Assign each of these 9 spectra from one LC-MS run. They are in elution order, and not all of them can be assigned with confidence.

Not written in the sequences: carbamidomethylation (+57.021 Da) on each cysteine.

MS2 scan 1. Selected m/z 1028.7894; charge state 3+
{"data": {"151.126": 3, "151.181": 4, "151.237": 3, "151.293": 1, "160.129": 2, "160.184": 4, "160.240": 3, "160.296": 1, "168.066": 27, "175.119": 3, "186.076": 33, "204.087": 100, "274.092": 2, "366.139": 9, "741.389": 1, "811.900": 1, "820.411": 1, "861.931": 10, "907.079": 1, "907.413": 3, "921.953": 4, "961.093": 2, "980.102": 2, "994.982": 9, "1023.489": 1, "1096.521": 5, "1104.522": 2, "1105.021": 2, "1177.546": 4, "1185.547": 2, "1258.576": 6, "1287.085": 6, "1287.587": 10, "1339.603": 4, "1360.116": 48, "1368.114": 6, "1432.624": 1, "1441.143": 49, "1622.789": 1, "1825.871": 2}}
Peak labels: no assignments
Candidates: unassigned

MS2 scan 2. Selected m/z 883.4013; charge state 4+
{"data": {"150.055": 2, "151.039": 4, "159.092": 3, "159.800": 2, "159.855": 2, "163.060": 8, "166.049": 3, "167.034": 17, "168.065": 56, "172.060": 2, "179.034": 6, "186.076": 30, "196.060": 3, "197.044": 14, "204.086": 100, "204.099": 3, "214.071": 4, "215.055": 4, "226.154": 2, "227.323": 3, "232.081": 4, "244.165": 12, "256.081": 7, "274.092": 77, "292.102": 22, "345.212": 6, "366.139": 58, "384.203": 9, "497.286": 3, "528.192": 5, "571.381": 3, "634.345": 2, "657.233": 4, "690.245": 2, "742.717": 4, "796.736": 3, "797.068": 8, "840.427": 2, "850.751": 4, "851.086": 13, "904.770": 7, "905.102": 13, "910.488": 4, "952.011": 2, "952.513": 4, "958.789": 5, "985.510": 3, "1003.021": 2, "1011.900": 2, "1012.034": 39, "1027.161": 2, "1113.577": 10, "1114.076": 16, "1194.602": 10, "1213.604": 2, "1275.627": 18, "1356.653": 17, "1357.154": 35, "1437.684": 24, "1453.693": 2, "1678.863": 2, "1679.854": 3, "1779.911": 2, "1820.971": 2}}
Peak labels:
| m/z | ion |
|---|---|
| 244.165 | y2 +PK |
| 345.212 | y3 +T |
| 571.381 | y5 +LL |
| 384.203 | b3 +VFH |
| 497.286 | b4 +I |
| 634.345 | b5 +H |
| 226.154 | y2-H2O |
| 168.065 | HexNAc-2H2O |
| 186.076 | HexNAc-H2O |
| 204.086 | HexNAc |
| 274.092 | NeuAc-H2O |
| 292.102 | NeuAc |
| 366.139 | HexHexNAc |
| 528.192 | Hex2HexNAc |
| 657.233 | HexHexNAcNeuAc |
| 742.717 | Y2(3+) |
| 796.736 | Y3(3+) |
| 850.751 | Y4(3+) |
| 904.770 | Y5(3+) |
| 910.488 | Y0(2+) |
| 1012.034 | Y1(2+) |
| 1113.577 | Y2(2+) |
| 1194.602 | Y3(2+) |
| 1275.627 | Y4(2+) |
| 1356.653 | Y5(2+) |
| 159.092 | imm(W) |
| 797.068 | Y3(3+)+i |
| 851.086 | Y4(3+)+i |
| 905.102 | Y5(3+)+i |
| 1114.076 | Y2(2+)+i |
| 1357.154 | Y5(2+)+i |
Candidates:
- VFHIHN[Glycan:HexNAc3Hex5NeuAc1]ESWVLLTPK (confidence 0.90)
Explained intensity: 80%; Stretches of unproven order: V1-H3, N6-V10, P14-K15

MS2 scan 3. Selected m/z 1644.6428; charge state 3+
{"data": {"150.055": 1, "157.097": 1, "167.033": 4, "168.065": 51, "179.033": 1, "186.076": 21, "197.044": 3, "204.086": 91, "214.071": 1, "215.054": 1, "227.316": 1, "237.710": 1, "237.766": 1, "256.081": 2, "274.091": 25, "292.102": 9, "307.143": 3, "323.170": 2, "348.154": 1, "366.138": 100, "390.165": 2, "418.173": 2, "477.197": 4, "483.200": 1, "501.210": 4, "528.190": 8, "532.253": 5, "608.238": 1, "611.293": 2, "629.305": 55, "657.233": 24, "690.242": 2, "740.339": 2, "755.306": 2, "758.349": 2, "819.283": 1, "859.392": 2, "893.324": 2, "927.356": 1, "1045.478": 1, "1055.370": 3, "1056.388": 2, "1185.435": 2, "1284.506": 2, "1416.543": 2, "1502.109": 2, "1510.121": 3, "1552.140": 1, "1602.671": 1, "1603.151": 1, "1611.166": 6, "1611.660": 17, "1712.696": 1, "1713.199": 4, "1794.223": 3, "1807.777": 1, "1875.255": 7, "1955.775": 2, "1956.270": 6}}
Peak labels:
| m/z | ion |
|---|---|
| 307.143 | y2 +CK |
| 532.253 | y4 +PQ |
| 629.305 | y5 +P |
| 758.349 | y6 +E |
| 859.392 | y7 +T |
| 1045.478 | y8 +W |
| 348.154 | b3 +SPY |
| 477.197 | b4 +E |
| 608.238 | b5 +M |
| 755.306 | b6 +F |
| 927.356 | b8 +GD |
| 1056.388 | b9 +E |
| 1185.435 | b10 +E |
| 1284.506 | b11 +V |
| 418.173 | y3-NH3 |
| 740.339 | y6-H2O |
| 157.097 | a2 |
| 168.065 | HexNAc-2H2O |
| 186.076 | HexNAc-H2O |
| 204.086 | HexNAc |
| 274.091 | NeuAc-H2O |
| 292.102 | NeuAc |
| 366.138 | HexHexNAc |
| 528.190 | Hex2HexNAc |
| 657.233 | HexHexNAcNeuAc |
| 1611.166 | Y1(2+) |
| 1712.696 | Y2(2+) |
| 323.170 | PPQ internal |
| 390.165 | PYE internal |
| 483.200 | PPQC internal |
| 1611.660 | Y1(2+)+i |
| 1713.199 | Y2(2+)+i |
Candidates:
- SPYEMFGDEEVMCLNGN[Glycan:HexNAc4Hex5NeuAc1]WTEPPQCK (confidence 0.90)
Explained intensity: 89%; Stretches of unproven order: S1-Y3, G7-D8, M12-N17, P22-Q23, C24-K25

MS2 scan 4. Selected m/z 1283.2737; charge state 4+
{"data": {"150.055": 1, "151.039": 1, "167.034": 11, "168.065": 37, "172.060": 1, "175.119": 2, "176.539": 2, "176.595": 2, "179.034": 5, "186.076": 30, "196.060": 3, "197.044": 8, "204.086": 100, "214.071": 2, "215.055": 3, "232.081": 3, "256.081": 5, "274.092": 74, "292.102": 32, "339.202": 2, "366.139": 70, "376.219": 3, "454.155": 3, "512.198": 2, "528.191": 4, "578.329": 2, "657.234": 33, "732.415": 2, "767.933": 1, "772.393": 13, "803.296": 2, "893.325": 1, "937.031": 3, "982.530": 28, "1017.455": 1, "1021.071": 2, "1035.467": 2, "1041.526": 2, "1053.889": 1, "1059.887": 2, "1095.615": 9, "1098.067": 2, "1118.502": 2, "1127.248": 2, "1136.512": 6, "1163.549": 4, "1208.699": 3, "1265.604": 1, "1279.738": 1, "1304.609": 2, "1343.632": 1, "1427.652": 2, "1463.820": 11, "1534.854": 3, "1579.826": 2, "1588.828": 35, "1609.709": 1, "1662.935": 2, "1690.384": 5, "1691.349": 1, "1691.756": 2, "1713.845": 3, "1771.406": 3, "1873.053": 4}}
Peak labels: no assignments
Candidates: no reliable match

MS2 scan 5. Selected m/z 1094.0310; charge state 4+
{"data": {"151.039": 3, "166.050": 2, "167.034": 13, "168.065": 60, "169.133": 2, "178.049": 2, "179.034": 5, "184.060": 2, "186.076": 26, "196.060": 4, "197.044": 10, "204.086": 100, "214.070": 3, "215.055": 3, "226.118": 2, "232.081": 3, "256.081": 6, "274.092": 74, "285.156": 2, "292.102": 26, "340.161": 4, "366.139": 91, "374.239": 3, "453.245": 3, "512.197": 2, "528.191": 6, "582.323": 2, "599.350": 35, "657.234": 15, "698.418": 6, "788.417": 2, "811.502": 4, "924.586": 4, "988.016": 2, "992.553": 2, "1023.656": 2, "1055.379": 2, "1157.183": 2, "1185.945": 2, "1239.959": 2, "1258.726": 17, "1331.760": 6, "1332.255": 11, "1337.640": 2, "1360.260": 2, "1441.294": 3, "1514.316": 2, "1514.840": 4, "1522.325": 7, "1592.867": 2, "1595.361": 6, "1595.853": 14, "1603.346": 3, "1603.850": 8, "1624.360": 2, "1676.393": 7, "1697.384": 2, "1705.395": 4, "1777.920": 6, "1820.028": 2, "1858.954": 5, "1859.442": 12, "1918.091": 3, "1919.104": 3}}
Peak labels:
| m/z | ion |
|---|---|
| 374.239 | y3 +NLK |
| 599.350 | y5 +PQ |
| 698.418 | y6 +V |
| 811.502 | y7 +L |
| 924.586 | y8 +I |
| 1023.656 | y9 +V |
| 285.156 | b3 +VGQ |
| 582.323 | y5-NH3 |
| 168.065 | HexNAc-2H2O |
| 186.076 | HexNAc-H2O |
| 204.086 | HexNAc |
| 274.092 | NeuAc-H2O |
| 292.102 | NeuAc |
| 366.139 | HexHexNAc |
| 512.197 | HexHexNAcFuc |
| 528.191 | Hex2HexNAc |
| 657.234 | HexHexNAcNeuAc |
| 1157.183 | Y0(2+) |
| 1258.726 | Y1(2+) |
| 1331.760 | Y1+Fuc(2+) |
| 1360.260 | Y2(2+) |
| 1441.294 | Y3(2+) |
| 1522.325 | Y4(2+) |
| 1603.346 | Y5(2+) |
| 226.118 | PQ internal |
| 340.161 | PQN internal |
| 453.245 | PQNL internal |
| 1332.255 | Y1+Fuc(2+)+i |
| 1603.850 | Y5(2+)+i |
Candidates:
- VGQLQLSHN[Glycan:HexNAc4Hex5Fuc1NeuAc1]LSLVILVPQNLK (confidence 0.90)
Explained intensity: 79%; Stretches of unproven order: V1-Q3, L4-L12, P17-Q18, N19-K21

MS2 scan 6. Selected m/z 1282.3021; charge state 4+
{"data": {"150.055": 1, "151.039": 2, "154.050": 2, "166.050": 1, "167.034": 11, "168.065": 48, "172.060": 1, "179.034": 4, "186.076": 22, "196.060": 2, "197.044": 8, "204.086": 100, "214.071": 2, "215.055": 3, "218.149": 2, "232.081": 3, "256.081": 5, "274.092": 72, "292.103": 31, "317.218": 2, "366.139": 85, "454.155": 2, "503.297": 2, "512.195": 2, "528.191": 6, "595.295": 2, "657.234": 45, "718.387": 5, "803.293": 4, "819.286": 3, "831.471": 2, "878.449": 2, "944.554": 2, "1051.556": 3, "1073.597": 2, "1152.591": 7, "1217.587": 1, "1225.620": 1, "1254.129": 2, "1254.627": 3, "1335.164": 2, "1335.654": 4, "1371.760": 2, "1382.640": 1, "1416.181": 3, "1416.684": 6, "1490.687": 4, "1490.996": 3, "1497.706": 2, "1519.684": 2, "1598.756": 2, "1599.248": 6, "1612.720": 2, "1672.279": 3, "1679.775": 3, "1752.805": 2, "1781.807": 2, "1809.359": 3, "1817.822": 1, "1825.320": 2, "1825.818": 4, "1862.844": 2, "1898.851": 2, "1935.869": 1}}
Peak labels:
| m/z | ion |
|---|---|
| 218.149 | y2 +AK |
| 317.218 | y3 +V |
| 503.297 | y4 +W |
| 718.387 | y6 +NT |
| 831.471 | y7 +I |
| 944.554 | y8 +L |
| 1073.597 | y9 +E |
| 1371.760 | y12 +ANL |
| 168.065 | HexNAc-2H2O |
| 186.076 | HexNAc-H2O |
| 204.086 | HexNAc |
| 274.092 | NeuAc-H2O |
| 292.103 | NeuAc |
| 366.139 | HexHexNAc |
| 512.195 | HexHexNAcFuc |
| 528.191 | Hex2HexNAc |
| 657.234 | HexHexNAcNeuAc |
| 1152.591 | Y1(2+) |
| 1225.620 | Y1+Fuc(2+) |
| 1254.129 | Y2(2+) |
| 1335.164 | Y3(2+) |
| 1416.181 | Y4(2+) |
| 1254.627 | Y2(2+)+i |
| 1335.654 | Y3(2+)+i |
| 1416.684 | Y4(2+)+i |
Candidates:
- VLSNNSDANLELINTWVAK with an N-glycan of about 3024 Da, composition not settled, taking the precursor as the M+1 isotope peak (confidence 0.90)

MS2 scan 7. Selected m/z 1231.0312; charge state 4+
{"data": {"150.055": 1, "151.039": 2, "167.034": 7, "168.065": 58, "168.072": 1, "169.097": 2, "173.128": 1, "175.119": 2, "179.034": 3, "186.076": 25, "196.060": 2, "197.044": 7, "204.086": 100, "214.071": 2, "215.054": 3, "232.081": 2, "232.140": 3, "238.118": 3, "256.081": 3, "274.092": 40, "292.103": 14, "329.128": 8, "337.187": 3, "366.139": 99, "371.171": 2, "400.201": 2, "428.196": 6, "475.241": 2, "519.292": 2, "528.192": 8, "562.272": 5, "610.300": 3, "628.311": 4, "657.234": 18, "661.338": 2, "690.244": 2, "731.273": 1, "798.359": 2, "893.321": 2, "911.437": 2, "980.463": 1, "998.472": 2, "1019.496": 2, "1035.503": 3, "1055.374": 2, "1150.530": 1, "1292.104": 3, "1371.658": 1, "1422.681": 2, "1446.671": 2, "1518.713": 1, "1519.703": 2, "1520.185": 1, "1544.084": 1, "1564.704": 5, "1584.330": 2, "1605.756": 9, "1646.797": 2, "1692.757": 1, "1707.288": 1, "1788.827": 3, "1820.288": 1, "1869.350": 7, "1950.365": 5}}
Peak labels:
| m/z | ion |
|---|---|
| 175.119 | y1 +R |
| 232.140 | y2 +G |
| 475.241 | y4 +GW |
| 562.272 | y5 +S |
| 661.338 | y6 +V |
| 1035.503 | y9 +TCI |
| 1150.530 | y10 +D |
| 628.311 | b6 |
| 911.437 | b8 +PW |
| 998.472 | b9 +S |
| 1371.658 | b12 +PYL |
| 1646.797 | b14 +FQ |
| 610.300 | b6-H2O |
| 980.463 | b9-H2O |
| 173.128 | a2 |
| 168.065 | HexNAc-2H2O |
| 186.076 | HexNAc-H2O |
| 204.086 | HexNAc |
| 274.092 | NeuAc-H2O |
| 292.103 | NeuAc |
| 366.139 | HexHexNAc |
| 528.192 | Hex2HexNAc |
| 657.234 | HexHexNAcNeuAc |
| 1605.756 | Y1(2+) |
| 1707.288 | Y2(2+) |
| 1869.350 | Y4(2+) |
| 1950.365 | Y5(2+) |
| 169.097 | PA internal |
| 329.128 | PAC internal |
| 371.171 | PWS internal |
| 428.196 | PACV internal |
Candidates:
- SIPACVPWSPYLFQPN[Glycan:HexNAc4Hex5NeuAc1]DTCIVSGWGR (confidence 0.90)
Explained intensity: 85%; Stretches of unproven order: S1-V6, P7-W8, P10-L12, F13-Q14, P15-N16, T18-I20, G23-W24

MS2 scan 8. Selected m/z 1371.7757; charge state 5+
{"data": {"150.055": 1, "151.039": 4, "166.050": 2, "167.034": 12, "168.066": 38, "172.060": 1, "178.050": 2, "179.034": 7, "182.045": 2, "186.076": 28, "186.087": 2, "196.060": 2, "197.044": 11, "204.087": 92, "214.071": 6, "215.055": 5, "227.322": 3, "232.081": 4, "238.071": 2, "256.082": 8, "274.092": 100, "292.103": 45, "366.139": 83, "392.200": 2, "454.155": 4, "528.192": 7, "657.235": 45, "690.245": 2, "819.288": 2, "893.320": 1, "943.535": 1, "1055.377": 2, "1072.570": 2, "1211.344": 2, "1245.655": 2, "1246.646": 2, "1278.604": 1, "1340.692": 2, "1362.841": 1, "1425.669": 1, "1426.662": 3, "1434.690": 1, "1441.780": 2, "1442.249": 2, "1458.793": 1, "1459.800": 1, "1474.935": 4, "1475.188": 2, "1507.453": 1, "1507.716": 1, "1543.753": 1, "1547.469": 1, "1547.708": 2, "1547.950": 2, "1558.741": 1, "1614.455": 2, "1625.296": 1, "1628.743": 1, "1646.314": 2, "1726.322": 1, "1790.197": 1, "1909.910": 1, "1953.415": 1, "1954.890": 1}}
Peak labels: no assignments
Candidates: not identified

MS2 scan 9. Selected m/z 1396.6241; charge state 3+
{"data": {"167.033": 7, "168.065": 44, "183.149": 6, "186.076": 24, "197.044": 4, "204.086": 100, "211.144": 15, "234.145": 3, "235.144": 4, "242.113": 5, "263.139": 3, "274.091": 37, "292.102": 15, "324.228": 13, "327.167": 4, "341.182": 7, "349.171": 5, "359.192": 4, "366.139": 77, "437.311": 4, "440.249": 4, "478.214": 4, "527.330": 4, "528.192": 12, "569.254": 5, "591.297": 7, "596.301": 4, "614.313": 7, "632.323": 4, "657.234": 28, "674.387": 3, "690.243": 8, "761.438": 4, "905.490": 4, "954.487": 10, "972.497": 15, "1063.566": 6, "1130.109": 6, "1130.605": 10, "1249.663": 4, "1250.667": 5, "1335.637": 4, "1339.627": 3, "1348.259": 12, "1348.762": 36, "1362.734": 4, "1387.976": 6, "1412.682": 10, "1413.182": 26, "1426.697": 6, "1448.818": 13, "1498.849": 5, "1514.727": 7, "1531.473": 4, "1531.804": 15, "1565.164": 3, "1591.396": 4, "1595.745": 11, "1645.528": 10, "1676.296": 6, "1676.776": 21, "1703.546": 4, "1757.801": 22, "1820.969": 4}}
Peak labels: no assignments
Candidates: no confident match

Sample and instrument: Protease for the digest: trypsin. The technique used to fragment the peptides was HCD.